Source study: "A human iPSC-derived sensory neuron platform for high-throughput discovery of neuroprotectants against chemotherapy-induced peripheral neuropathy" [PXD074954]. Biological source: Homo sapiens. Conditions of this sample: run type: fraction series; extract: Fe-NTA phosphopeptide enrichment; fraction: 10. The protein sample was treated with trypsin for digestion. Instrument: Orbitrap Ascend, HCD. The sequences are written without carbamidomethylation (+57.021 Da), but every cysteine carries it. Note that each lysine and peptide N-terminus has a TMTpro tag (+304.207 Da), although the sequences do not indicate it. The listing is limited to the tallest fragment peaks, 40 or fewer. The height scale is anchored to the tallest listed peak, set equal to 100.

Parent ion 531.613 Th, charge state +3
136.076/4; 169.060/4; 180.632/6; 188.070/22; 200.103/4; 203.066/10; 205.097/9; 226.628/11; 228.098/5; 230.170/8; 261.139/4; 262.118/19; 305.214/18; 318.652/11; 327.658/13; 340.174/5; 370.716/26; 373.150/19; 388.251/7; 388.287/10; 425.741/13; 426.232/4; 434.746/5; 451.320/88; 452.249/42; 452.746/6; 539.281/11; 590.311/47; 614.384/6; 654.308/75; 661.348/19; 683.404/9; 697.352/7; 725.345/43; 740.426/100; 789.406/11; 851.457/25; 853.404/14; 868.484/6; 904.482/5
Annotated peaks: {"451.32": "y1 +K", "614.38": "y2 +Y", "683.40": "y3 +S[Dehydrated]", "740.43": "y4 +G", "370.72": "y4++", "868.48": "y5 +Q", "434.75": "y5++", "452.25": "b1 +M[Oxidation]", "539.28": "b2 +S", "654.31": "b3 +D", "725.35": "b4 +A", "853.40": "b5 +Q", "851.46": "y5-NH3", "425.74": "y5-H2O++", "426.23": "y5-NH3++", "590.31": "b3-CH4SO", "661.35": "b4-CH4SO", "789.41": "b5-CH4SO", "697.35": "a4", "200.10": "AQ internal", "203.07": "SD internal", "136.08": "immonium Y", "305.21": "intact tag"}
Assignment: M[Oxidation]SDAQGS[Dehydrated]YK (confidence 0.90)
Modified residues: oxidation on M1 and dehydration on S7
Calculated mass: 1591.8161 Da
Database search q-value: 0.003
Source protein: Protein KIBRA (WWC1, Q8IX03)
Location: 202-210
Protein's organism: Homo sapiens
Neutral mass: 1591.817 Da